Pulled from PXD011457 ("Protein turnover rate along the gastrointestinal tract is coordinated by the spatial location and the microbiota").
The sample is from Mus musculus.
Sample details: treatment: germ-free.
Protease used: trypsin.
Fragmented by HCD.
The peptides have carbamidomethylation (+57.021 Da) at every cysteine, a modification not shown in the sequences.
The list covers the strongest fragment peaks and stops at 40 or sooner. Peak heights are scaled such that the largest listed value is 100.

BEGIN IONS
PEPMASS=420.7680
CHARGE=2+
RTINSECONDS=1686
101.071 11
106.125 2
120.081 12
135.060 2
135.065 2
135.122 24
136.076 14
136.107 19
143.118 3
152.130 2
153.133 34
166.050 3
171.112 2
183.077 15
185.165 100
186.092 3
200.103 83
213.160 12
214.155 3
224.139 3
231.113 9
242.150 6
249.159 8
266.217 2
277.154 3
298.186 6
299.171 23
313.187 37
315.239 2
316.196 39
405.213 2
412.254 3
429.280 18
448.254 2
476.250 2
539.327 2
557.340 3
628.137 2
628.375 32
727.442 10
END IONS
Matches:
#1 LVAQLYK[+6.0201], probability 99%
Modifications: a heavy SILAC label on K7
Mass error: +0.3 ppm
Bond coverage: 6 of 6
Protein: Citrate synthase, mitochondrial (Cs, Q9CZU6)
Position in protein: 376-382
Neutral mass: 839.521 Da
Stretches of unproven order: none
Assigned peaks: 153.133 -> y1; 316.196 -> y2; 429.280 -> y3; 557.340 -> y4; 628.375 -> y5; 727.442 -> y6; 213.160 -> b2; 412.254 -> b4; 135.122 -> y1-H2O; 136.107 -> y1-NH3; 298.186 -> y2-H2O; 299.171 -> y2-NH3; 539.327 -> y4-H2O; 185.165 -> a2; 143.118 -> int. VA-CO; 171.112 -> int. VA; 200.103 -> int. AQ; 214.155 -> int. QL-CO; 242.150 -> int. QL; 249.159 -> int. LY-CO; 277.154 -> int. LY; 313.187 -> int. AQL; 405.213 -> int. QLY; 476.250 -> int. AQLY; 101.071 -> imm. Q; 136.076 -> imm. Y